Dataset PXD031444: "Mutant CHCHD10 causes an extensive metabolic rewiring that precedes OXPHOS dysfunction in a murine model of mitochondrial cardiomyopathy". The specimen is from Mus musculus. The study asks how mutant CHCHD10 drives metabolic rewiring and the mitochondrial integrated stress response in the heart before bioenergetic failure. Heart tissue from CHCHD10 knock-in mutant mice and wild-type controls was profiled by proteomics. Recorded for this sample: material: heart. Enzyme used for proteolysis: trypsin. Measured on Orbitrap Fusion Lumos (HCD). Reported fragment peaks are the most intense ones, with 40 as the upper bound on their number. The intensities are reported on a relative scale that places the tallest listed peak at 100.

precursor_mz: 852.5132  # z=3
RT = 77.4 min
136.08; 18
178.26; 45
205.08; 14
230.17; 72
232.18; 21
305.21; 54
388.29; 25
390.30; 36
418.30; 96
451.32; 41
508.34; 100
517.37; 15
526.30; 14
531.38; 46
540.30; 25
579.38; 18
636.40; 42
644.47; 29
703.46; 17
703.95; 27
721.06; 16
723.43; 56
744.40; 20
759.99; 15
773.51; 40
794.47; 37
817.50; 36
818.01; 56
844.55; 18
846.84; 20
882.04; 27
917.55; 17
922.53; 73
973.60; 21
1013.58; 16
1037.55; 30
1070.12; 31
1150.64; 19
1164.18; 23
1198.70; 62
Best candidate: [TMTpro]-IILEAEK[TMTpro]IDGAASQGK[TMTpro] (near certain, 99%)
Mods: a TMTpro tag on the N-terminus, a TMTpro tag on K7 and a TMTpro tag on K16
Molecular formula: C95[13C]21H198N22[15N]6O34
Mass error: +1.0 ppm
From protein: GTP-binding protein Rheb (Rheb, Q921J2)
Position in protein: 163-178
Assigned peaks:
136.08; 18 (unknown)
178.26; 45 (unknown)
205.08; 14 (unknown)
230.17; 72 (unknown)
232.18; 21 (unknown)
305.21; 54 (intact tag)
388.29; 25 (unknown)
390.30; 36 (a1+)
418.30; 96 (b1+)
451.32; 41 (y1+)
508.34; 100 (y2+)
517.37; 15 (unknown)
526.30; 14 (unknown)
531.38; 46 (b2+)
540.30; 25 (unknown)
579.38; 18 (unknown)
636.40; 42 (y3+)
644.47; 29 (b3+)
703.46; 17 (b7++)
703.95; 27 (b7++ isotope)
721.06; 16 (unknown)
723.43; 56 (y4+)
744.40; 20 (unknown)
759.99; 15 (b8++)
773.51; 40 (b4+)
794.47; 37 (y5+)
817.50; 36 (b9++)
818.01; 56 (b9++ isotope)
844.55; 18 (b5+)
846.84; 20 (prec-NH3+++)
882.04; 27 (unknown)
917.55; 17 (unknown)
922.53; 73 (y7+)
973.60; 21 (b6+)
1013.58; 16 (unknown)
1037.55; 30 (y8+)
1070.12; 31 (unknown)
1150.64; 19 (y9+)
1164.18; 23 (unknown)
1198.70; 62 (unknown)